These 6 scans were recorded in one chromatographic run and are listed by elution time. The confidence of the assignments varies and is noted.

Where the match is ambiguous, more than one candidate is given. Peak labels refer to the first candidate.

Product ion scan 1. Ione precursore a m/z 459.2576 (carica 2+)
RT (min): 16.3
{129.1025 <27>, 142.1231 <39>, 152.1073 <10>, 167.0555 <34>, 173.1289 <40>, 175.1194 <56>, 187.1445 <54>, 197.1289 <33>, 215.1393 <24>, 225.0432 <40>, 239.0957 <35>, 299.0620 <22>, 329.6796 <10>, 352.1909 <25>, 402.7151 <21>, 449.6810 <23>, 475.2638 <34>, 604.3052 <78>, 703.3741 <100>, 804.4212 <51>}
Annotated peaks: 175.1194 (y1 +R), 475.2638 (y3 +K(+57.02)D), 703.3741 (y5 +DL), 352.1909 (y5^2+), 804.4212 (y6 +T), 402.7151 (y6^2+), 215.1393 (b2 +IT), 197.1289 (b2-H2O), 187.1445 (a2)
Peptide matches:
1. ITDLK(+57.02)DR (tentative)
2. ITDLKD(+57.02)R (doubtful)
The site of the modification is ambiguous.

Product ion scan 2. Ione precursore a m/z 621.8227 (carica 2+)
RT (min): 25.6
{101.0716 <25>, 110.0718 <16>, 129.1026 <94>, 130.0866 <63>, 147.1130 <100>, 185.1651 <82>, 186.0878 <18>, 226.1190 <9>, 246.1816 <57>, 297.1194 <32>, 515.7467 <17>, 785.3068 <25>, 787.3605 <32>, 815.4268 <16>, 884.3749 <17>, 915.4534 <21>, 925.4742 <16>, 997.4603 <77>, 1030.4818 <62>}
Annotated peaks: 147.1130 (y1 +K), 246.1816 (y2 +V), 787.3605 (y6), 915.4534 (y7 +K), 1030.4818 (y8 +D), 515.7467 (y8^2+), 997.4603 (b8), 129.1026 (y1-H2O), 130.0866 (y1-NH3), 185.1651 (a2), 101.0716 (immonium Q)
Peptide matches:
1. LVDKFQEDVK and a sodium ion in place of a proton (+21.982 Da), position not fixed by the fragments (fairly confident)

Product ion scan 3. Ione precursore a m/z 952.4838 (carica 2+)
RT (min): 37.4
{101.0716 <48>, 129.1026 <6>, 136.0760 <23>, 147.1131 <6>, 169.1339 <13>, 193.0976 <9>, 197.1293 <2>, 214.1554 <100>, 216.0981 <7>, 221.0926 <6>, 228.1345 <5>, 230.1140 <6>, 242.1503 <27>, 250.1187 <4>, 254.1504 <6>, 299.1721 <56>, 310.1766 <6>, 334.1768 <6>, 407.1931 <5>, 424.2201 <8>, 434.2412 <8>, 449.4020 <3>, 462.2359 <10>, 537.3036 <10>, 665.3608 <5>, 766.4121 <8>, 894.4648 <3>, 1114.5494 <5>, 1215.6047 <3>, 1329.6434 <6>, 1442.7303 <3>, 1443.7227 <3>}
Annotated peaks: 147.1131 (y1 +K), 310.1766 (y2 +Y), 424.2201 (y3 +N), 537.3036 (y4 +L), 665.3608 (y5 +Q), 766.4121 (y6 +T), 894.4648 (y7 +Q), 1114.5494 (y9 +GY), 1215.6047 (y10 +T), 1329.6434 (y11 +N), 1442.7303 (y12 +L), 242.1503 (b2 +(+57.02)-AI), 299.1721 (b3 +G), 462.2359 (b4 +Y), 129.1026 (y1-H2O), 407.1931 (y3-NH3), 101.0716 (a1), 214.1554 (a2), 434.2412 (a4), 193.0976 (int. GY-CO), 216.0981 (int. NT), 221.0926 (int. GY), 228.1345 (int. LN), 230.1140 (int. QT), 334.1768 (int. IGY), 136.0760 (immonium Y), 1443.7227 (y12 M+1)
Peptide matches:
1. (+57.02)-AIGYLNTGYQTQLNYK (leaning)

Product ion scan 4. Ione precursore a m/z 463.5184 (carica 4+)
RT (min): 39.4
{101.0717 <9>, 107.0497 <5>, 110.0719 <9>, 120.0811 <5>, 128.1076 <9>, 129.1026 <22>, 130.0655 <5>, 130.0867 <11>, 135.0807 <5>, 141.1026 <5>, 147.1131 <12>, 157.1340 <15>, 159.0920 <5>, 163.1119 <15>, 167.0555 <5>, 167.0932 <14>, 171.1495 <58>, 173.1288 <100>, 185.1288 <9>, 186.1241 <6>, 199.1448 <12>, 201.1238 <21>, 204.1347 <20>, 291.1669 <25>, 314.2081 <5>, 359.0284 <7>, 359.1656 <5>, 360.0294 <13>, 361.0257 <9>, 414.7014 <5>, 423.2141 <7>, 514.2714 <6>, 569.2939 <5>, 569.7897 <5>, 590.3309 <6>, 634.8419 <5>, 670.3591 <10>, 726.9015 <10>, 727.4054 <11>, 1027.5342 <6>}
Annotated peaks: 147.1131 (y1 +K), 204.1347 (y2 +G), 291.1669 (y3 +S), 590.3309 (y5 +WL), 1027.5342 (y8 +H(+57.02)KD), 514.2714 (y8^2+), 634.8419 (y10^2+ +IQ), 670.3591 (y11^2+ +A), 726.9015 (y12^2+ +L), 199.1448 (b2 +VV), 129.1026 (y1-H2O), 130.0867 (y1-NH3), 186.1241 (y2-H2O), 569.2939 (y9-H2O^2+), 569.7897 (y9-NH3^2+), 171.1495 (a2), 314.2081 (int. SIL), 101.0717 (immonium Q), 110.0719 (immonium H), 159.0920 (immonium W), 727.4054 (y12^2+ M+1)
Peptide matches:
1. VVSILAIQH(+57.02)KDWLSGK (tentative)
2. VVSILAIQHK(+57.02)DWLSGK (doubtful)
3. VVSILAIQHKD(+57.02)WLSGK (doubtful)
The site of the modification is ambiguous.

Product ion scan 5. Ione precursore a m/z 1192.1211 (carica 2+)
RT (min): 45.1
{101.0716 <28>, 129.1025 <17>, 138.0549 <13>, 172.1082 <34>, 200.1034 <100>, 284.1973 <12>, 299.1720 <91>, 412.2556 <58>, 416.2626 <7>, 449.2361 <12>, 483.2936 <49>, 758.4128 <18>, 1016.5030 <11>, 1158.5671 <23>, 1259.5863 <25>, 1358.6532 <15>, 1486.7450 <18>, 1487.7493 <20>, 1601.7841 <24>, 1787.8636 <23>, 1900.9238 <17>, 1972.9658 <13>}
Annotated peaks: 416.2626 (y4), 758.4128 (y8), 1016.5030 (y10 +EE), 1259.5863 (y12 +NE), 1358.6532 (y13 +V), 1486.7450 (y14 +K), 1601.7841 (y15 +D), 1787.8636 (y16 +W), 1900.9238 (y17 +L), 200.1034 (b2 +(+57.02)-AA), 299.1720 (b3 +V), 412.2556 (b4 +L), 483.2936 (b5 +A), 101.0716 (a1), 172.1082 (a2), 284.1973 (int. AVL), 1487.7493 (y14 M+1)
Peptide matches:
1. (+57.02)-AAVLALWDKVNEEEVGGEALGR (leaning)

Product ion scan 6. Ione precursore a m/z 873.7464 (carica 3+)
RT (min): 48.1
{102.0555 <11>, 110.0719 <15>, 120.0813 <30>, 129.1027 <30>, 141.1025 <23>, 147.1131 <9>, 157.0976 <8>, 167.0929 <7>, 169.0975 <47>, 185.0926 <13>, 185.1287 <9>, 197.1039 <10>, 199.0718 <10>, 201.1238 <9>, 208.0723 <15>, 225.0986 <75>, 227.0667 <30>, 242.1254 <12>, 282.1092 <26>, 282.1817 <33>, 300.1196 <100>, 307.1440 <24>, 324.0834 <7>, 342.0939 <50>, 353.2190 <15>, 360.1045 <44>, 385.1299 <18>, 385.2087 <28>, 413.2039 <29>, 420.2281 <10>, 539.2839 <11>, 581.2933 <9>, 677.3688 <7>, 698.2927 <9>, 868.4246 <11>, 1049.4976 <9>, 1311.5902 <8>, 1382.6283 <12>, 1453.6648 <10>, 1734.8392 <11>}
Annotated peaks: 147.1131 (y1 +K), 307.1440 (y2 +C(+57.02)), 420.2281 (y3 +I), 677.3688 (y5 +KE), 1049.4976 (y8 +AE(+57.02)D), 1311.5902 (y10 +DF), 1382.6283 (y11 +A), 1453.6648 (y12 +A), 1734.8392 (y15 +PAL), 360.1045 (b3 +EDD), 129.1027 (y1-H2O), 227.0667 (b2-H2O), 342.0939 (b3-H2O), 102.0555 (a1), 282.1092 (int. PSD-H2O), 282.1817 (int. LPA), 300.1196 (int. PSD), 353.2190 (int. PALA), 413.2039 (int. DLPS), 539.2839 (int. PALAAD), 581.2933 (int. PSDLPA), 120.0813 (immonium F)
Peptide matches:
1. EDDLPSDLPALAADFAE(+57.02)DKEIC(+57.02)K (doubtful)
2. EDDLPSDLPALAADFAED(+57.02)KEIC(+57.02)K (doubtful)
The site of the modification is ambiguous.

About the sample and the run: The material is from Equus caballus. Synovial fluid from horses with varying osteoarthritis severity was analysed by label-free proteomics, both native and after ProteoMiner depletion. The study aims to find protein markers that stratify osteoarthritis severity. Experimental condition: material: synovial fluid; extract: native (no depletion). The digest was prepared with trypsin. Data acquired on Q Exactive.